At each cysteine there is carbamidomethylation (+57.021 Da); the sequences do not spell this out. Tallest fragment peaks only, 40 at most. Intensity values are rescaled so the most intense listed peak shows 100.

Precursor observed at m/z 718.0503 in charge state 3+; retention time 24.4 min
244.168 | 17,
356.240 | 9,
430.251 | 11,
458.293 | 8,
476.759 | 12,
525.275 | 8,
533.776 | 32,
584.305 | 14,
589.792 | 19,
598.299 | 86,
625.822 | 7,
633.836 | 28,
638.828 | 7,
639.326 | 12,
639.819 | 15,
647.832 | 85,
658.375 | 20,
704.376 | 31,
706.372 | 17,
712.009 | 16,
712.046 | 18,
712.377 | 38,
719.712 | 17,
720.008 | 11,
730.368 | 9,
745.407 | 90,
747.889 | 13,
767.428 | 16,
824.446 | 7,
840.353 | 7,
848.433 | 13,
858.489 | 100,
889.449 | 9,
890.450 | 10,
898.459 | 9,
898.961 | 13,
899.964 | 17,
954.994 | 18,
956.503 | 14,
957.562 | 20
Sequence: AKRPWQGQNEVISAETLPK (very strong)
Molecular formula: C95H154N28O29; Error: -6.8 ppm; Explained intensity: 77%; Neutral mass: 2151.129 Da; Stretches of unproven order: A1-R3, P4-Q6, A14-E15, P18-K19
Interpreted peaks:
244.168 y2
356.240 b3
458.293 y4
476.759 b8 2+
533.776 b9 2+
589.792 b10-NH3 2+
598.299 b10 2+
638.828 b11-H2O 2+
639.326 b11-NH3 2+
647.832 b11 2+
658.375 y6
704.376 b12 2+
712.046 precursor-H2O 3+
712.377 precursor-NH3 3+
745.407 y7
747.889 b13 2+
767.428 b6
824.446 b7
858.489 y8
889.449 b16-H2O 2+
890.450 y16-NH3 2+
898.459 b16 2+
898.961 y16 2+
954.994 b17 2+
957.562 y9

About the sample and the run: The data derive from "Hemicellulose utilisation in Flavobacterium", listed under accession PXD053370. The biological source of the sample is Flavobacterium sp. F52. Experimental condition: strain: DSM2064 (UW101); material: whole cells; medium: minimal A medium with xyloglucan. Protease for the digest: trypsin. Measurements were performed with Orbitrap Fusion as the instrument.